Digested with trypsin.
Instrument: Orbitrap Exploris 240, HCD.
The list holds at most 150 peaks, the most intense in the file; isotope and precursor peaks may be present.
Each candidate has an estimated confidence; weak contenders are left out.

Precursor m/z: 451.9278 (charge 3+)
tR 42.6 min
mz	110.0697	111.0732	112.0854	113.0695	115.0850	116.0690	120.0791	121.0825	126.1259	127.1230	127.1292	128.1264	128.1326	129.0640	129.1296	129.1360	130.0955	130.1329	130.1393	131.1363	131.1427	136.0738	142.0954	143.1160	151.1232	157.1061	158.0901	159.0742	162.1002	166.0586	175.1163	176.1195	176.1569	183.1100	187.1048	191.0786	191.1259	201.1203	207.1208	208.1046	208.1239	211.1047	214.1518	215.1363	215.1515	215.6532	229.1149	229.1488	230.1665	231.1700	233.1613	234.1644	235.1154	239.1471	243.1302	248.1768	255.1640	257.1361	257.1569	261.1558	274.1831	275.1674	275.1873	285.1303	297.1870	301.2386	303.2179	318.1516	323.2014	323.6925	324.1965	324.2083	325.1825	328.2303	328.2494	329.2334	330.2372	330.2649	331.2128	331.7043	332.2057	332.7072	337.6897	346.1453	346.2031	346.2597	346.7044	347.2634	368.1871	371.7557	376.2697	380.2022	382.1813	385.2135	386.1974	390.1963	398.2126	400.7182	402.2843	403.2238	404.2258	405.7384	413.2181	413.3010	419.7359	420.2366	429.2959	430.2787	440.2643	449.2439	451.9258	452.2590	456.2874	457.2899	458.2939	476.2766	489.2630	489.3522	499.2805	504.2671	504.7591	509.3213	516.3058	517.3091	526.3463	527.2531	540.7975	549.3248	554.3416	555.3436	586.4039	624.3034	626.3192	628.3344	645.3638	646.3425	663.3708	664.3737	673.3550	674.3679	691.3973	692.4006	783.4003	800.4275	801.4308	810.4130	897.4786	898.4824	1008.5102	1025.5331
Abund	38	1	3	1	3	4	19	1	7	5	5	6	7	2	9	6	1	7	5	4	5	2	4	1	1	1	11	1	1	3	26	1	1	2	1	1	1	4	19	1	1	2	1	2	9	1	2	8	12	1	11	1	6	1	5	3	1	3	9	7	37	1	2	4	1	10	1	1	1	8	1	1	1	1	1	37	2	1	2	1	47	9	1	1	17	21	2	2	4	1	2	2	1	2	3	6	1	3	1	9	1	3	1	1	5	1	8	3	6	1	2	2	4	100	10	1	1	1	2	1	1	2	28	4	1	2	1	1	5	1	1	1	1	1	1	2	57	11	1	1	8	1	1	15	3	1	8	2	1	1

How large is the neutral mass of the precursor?
(m/z − 1.00728) × 3 = 1352.762 Da.

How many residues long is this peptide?
The peptide has 9 residues.

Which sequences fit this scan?
1. (+229.16)-VQPHFIEVR	99%

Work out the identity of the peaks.
y1	175.1163
y2	274.1831
y3	403.2238
y4	516.3058
y5	663.3708
y6	800.4275
y6^2+	400.7182
y7	897.4786
y7^2+	449.2439
y8	1025.5331
b1	329.2334
b2	457.2899
b3	554.3416
b4	691.3973
b4^2+	346.2031
b5^2+	419.7359
b6^2+	476.2766
b7^2+	540.7975
y1-H2O	157.1061
y1-NH3	158.0901
y2-NH3	257.1569
y3-H2O	385.2135
y3-NH3	386.1974
y4-NH3	499.2805
y5-H2O	645.3638
y5-NH3	646.3425
y6-NH3	783.4003
y8-NH3	1008.5102
y8-H2O^2+	504.2671
y8-NH3^2+	504.7591
b2-NH3	440.2643
b4-NH3	674.3679
b4-NH3^2+	337.6897
a1	301.2386
a2	429.2959
a3	526.3463
precursor^3+	451.9258
int(EV-CO)	201.1203
int(PH-CO)	207.1208
int(EV-H2O)	211.1047
int(IE-CO)	215.1363
int(EV)	229.1149
int(FI-CO)	233.1613
int(PH)	235.1154
int(IE)	243.1302
int(HF-CO)	257.1361
int(FI)	261.1558
int(HF)	285.1303
int(PHF)	382.1813
int(FIE)	390.1963
int(HFI)	398.2126
int(FIEV)	489.2630
int(HFIE)	527.2531
int(PHFIE)	624.3034
immonium H	110.0697
immonium R-NH3	112.0854
immonium F	120.0791
whole tag	230.1665
reporter ion	126.1259
reporter ion	127.1230
reporter ion	127.1292
reporter ion	128.1264
reporter ion	128.1326
reporter ion	129.1296
reporter ion	129.1360
reporter ion	130.1329
reporter ion	130.1393
reporter ion	131.1363
reporter ion	131.1427
immonium H iso1	111.0732
immonium F iso1	121.0825
y1 iso1	176.1195
int(PH-CO) iso1	208.1239
whole tag iso1	231.1700
int(FI-CO) iso1	234.1644
y2 iso1	275.1873
b1 iso1	330.2372
b4^2+ iso1	346.7044
y3 iso1	404.2258
b5^2+ iso1	420.2366
precursor^3+ iso1	452.2590
b2 iso1	458.2939
y4 iso1	517.3091
b3 iso1	555.3436
y5 iso1	664.3737
b4 iso1	692.4006
y6 iso1	801.4308
y7 iso1	898.4824